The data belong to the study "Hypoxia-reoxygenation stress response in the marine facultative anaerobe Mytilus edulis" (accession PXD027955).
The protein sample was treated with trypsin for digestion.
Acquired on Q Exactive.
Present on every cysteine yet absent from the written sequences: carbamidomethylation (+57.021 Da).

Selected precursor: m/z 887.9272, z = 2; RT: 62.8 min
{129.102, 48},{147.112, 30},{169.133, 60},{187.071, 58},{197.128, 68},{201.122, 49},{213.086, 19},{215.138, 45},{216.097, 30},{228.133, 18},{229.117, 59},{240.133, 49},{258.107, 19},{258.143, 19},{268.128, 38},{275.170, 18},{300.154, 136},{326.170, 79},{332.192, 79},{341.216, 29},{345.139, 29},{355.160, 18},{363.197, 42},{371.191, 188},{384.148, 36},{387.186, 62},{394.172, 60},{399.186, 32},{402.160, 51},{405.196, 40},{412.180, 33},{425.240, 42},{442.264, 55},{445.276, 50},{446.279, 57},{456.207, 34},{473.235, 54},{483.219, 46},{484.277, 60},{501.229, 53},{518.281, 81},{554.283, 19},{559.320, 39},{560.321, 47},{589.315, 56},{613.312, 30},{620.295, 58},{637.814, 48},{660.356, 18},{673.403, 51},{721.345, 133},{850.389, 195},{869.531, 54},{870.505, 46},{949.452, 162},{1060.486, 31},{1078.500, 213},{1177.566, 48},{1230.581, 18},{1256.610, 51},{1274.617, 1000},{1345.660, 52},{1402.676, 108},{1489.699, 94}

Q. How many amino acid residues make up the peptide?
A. Residues: 18.

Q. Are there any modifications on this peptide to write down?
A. Yes; deamidation on Q9.

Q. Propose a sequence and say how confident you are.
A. {"EGVSGAPVQ(+0.98)VETGAESTR": "99%"}

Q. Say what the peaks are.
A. [(169.133, "internal PV-CO"), (187.071, "b2"), (197.128, "internal PV"), (201.122, "internal VQ(+0.98)-CO"), (216.097, "internal SGA"), (229.117, "internal VQ(+0.98)"), (258.107, "internal GAE"), (258.143, "a3"), (268.128, "b3-H2O"), (326.170, "internal PVQ(+0.98)"), (345.139, "internal GAES"), (355.160, "b4-H2O"), (363.197, "y3"), (387.186, "internal VETG"), (412.180, "b5-H2O"), (425.240, "internal PVQ(+0.98)V"), (473.235, "a6"), (483.219, "b6-H2O"), (501.229, "b6"), (554.283, "internal PVQ(+0.98)VE"), (620.295, "y6"), (637.814, "y12(2+)"), (721.345, "y7"), (850.389, "y8"), (949.452, "y9"), (1060.486, "y10-H2O"), (1078.500, "y10"), (1177.566, "y11"), (1256.610, "y12-H2O"), (1274.617, "y12"), (1345.660, "y13"), (1402.676, "y14"), (1489.699, "y15")]